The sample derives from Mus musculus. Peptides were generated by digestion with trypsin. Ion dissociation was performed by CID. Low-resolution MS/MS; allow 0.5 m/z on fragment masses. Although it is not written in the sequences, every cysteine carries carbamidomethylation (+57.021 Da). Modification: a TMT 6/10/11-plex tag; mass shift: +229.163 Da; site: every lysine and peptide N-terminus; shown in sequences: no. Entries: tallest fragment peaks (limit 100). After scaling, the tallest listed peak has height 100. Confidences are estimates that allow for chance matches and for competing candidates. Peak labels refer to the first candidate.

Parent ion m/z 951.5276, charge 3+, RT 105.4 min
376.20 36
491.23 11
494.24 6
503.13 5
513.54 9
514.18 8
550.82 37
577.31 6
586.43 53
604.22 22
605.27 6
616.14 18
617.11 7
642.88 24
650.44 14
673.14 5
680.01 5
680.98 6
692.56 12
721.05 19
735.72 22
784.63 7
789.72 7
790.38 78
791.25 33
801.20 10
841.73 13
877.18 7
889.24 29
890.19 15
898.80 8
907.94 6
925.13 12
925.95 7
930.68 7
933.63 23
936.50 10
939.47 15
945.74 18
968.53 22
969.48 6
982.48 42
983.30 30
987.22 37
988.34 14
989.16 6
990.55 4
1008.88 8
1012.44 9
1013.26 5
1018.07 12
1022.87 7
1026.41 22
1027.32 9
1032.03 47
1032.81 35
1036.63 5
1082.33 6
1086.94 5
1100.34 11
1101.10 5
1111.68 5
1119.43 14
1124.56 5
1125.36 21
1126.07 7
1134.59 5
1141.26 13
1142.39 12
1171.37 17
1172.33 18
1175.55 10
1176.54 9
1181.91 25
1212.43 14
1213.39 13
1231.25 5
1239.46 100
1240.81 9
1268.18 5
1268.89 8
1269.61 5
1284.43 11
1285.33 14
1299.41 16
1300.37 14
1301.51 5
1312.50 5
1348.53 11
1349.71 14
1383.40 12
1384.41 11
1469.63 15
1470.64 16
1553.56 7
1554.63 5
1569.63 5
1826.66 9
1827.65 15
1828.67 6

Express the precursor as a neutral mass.
Subtract 1.00728 from the m/z and multiply the result by 3: 2851.561 Da.

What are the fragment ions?
ion	m/z
y1 +K	376.20
y2 +D	491.23
y3 +L	604.22
y4 +W	790.38
y5 +V	889.24
y6 2+ +H	513.54
y7 +D	1141.26
y8 +A	1212.43
y9 +S	1299.41
y9 2+	650.44
y11 +GL	1469.63
y11 2+	735.72
y13 2+ +LV	841.73
y15 2+ +LA	933.63
y19 2+	1119.43
y20 2+ +L	1175.55
y21 2+ +W	1268.89
b2 +SW	503.13
b3 +L	616.14
b4 +G	673.14
b5 +Q	801.20
b7 +AD	987.22
b8 +L	1100.34
b8 2+	550.82
b9 +A	1171.37
b9 2+	586.43
b10 +L	1284.43
b10 2+	642.88
b11 2+ +V	692.56
b12 2+ +G	721.05
b13 +L	1553.56
b16 +SAD	1826.66
b17 2+ +H	982.48
b18 2+ +V	1032.03
b19 2+ +W	1125.36
b20 2+ +L	1181.91
b21 2+ +D	1239.46
b8-H2O	1082.33
b18-H2O 2+	1022.87
y6 or y17 2+	1026.41
y3 isotope	605.27
b3 isotope	617.11
y4 isotope	791.25
y5 isotope	890.19
b7 isotope	988.34
y7 isotope	1142.39
y8 isotope	1213.39
y9 isotope	1300.37
y11 isotope	1470.64
b13 isotope	1554.63

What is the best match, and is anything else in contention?
SWLGQADLALVGLSADHVWLDK
P(correct): 99%
Not ruled out: nothing close

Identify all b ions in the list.
b2, b3, b4, b5, b7, b8, b9, b10, b11, b12, b13, b16, b17, b18, b19, b20 and b21.

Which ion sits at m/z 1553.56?
The signal at m/z 1553.56 corresponds to b13, namely the first 13 residues (SWLGQADLALVGL), charge 1+.

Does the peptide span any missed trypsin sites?
None were missed.